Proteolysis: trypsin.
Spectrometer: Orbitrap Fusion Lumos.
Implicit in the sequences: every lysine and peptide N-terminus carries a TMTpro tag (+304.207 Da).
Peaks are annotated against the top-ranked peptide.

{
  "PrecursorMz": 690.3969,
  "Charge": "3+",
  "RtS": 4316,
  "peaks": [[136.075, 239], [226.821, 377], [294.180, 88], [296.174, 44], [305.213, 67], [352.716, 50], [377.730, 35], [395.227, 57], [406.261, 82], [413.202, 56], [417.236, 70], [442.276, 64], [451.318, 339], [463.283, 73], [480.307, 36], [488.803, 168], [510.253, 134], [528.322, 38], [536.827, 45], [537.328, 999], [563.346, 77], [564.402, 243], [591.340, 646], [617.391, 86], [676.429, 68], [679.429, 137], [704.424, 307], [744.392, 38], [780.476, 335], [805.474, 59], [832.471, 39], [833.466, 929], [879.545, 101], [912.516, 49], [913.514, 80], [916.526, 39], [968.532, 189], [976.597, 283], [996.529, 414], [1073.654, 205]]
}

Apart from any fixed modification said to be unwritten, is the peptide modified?
No, none.

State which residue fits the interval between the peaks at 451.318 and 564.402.
The separation is 113.084, consistent with leucine or isoleucine (L/I) at residue mass 113.084.

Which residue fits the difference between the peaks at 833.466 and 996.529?
Difference 163.063, in line with tyrosine (Y) (residue mass 163.063).

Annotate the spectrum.
451.318 = y1, 564.402 = y2, 679.429 = y3, 780.476 = y4, 879.545 = y5, 976.597 = y6, 488.803 = y6++, 1073.654 = y7, 537.328 = y7++, 832.471 = y12++, 406.261 = b1, 463.283 = b2, 591.340 = b3, 704.424 = b4, 833.466 = b5, 996.529 = b6, 528.322 = y7-H2O++, 563.346 = a3, 676.429 = a4, 805.474 = a5, 968.532 = a6, 294.180 = internal PPV, 395.227 = internal PPVT, 413.202 = internal PVTD, 510.253 = internal PPVTD, 136.075 = imm Y, 305.213 = tag ion

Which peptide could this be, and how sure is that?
{"TGQIEYPPVTDLK": "high, 99%"}

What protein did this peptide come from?
Conserved Two-component response regulator (Bd3451, Q6MHT7), residues 143 to 155.